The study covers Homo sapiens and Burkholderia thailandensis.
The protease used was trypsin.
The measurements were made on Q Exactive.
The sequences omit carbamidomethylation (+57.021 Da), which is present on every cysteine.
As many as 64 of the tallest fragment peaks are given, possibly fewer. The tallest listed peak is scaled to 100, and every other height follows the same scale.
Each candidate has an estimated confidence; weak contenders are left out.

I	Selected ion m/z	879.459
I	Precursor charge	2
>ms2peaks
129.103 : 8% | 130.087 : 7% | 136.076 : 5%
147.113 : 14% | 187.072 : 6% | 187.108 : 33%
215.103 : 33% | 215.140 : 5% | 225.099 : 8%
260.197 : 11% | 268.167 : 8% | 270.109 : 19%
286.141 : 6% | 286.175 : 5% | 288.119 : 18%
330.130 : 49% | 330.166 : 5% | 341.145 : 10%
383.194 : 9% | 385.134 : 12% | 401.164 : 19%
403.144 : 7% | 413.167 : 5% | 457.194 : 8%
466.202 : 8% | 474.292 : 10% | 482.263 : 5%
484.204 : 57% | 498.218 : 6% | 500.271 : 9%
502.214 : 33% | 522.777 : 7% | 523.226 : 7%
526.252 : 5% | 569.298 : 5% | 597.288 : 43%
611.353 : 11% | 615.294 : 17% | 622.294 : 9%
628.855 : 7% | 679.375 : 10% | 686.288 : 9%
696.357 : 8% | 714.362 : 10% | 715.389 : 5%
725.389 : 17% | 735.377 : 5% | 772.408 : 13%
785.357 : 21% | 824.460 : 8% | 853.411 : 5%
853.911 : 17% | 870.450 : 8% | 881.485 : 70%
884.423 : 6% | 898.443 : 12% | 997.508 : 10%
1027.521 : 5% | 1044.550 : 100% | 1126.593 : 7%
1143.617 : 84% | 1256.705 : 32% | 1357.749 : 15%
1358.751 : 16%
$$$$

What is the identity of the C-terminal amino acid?
Lysine, written K.

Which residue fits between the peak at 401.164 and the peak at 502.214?
Taking the difference yields 101.050, in agreement with threonine (T), residue mass 101.048.

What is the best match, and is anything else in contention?
DVDATIVYGVNHDVLK, probability 99%

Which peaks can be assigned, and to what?
129.103: y1-H2O, 130.087: y1-NH3, 136.076: imm(Y), 147.113: y1, 187.072: DA internal, 187.108: a2, 215.103: b2, 215.140: TI internal, 260.197: y2, 268.167: ATI-H2O internal, 270.109: DAT-H2O internal, 286.141: VDA internal, 286.175: ATI internal, 288.119: DAT internal, 330.130: b3, 401.164: b4, 466.202: VNHD internal, 474.292: y4, 484.204: b5-H2O, 502.214: b5, 522.777: y9 2+, 597.288: b6-H2O, 611.353: y5, 615.294: b6, 628.855: y11 2+, 679.375: y12 2+, 696.357: b7-H2O, 714.362: b7, 725.389: y6, 772.408: y14 2+, 824.460: y7, 870.450: p-H2O 2+, 881.485: y8, 1027.521: y9-NH3, 1044.550: y9, 1126.593: y10-NH3, 1143.617: y10, 1256.705: y11, 1357.749: y12, 1358.751: y12 isotope

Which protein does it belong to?
Glyceraldehyde-3-phosphate dehydrogenase (gap, A0AAW9CYQ8, Burkholderia thailandensis), residues 129 to 144.